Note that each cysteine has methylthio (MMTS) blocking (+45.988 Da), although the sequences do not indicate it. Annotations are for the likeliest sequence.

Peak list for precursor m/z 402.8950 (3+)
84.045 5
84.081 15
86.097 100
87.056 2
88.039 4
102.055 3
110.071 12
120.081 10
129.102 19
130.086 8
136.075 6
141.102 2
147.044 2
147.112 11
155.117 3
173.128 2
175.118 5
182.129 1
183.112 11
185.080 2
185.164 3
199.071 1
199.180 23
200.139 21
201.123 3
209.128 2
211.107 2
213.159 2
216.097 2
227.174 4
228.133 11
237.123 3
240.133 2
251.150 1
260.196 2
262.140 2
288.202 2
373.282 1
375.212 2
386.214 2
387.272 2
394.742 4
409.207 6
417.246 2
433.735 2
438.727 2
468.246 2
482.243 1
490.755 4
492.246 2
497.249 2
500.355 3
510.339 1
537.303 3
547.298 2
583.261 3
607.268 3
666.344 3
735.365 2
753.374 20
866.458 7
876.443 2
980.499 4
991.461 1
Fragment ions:
immonium L/I	86.097
a2	199.180
IN-CO internal	200.139
y6	753.374
y1-H2O	129.102
immonium K-NH3	84.081
IN internal	228.133
LS-H2O internal	183.112
y1	147.112
immonium F	120.081
y1-NH3	130.086
y7	866.458
y3	409.207
immonium E-H2O	84.045
immonium D	88.039
y8	980.499
b2	227.174
y8 2+	490.755
y5	666.344
y4	537.303
LS internal	201.123
immonium E	102.055
y2	262.140
SEKF internal	492.246
y7 2+	433.735
immonium N	87.056
LS-CO internal	173.128
y9 2+	547.298
y6-H2O	735.365
y8-NH3 2+	482.243
Assignment: LINLSEKFDK (confidence 99%)
Formula: C55H91N13O17
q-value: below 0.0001
Protein match: Midasin (MDN1, Q12019)
Residues: 2637-2646
Protein's organism: Saccharomyces cerevisiae
Residues whose order the peaks leave open: none

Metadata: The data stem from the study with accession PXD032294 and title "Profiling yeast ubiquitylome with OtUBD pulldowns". The specimen is from Saccharomyces cerevisiae. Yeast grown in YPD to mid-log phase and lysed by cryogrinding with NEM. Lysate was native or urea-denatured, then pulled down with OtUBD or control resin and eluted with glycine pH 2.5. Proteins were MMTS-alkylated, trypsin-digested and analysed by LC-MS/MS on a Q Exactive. Conditions of this sample: material: whole cell lysate, affinity pulldown eluate; medium: YPD; time: mid-exponential phase. Cleaved with trypsin. Instrument of acquisition: Q Exactive.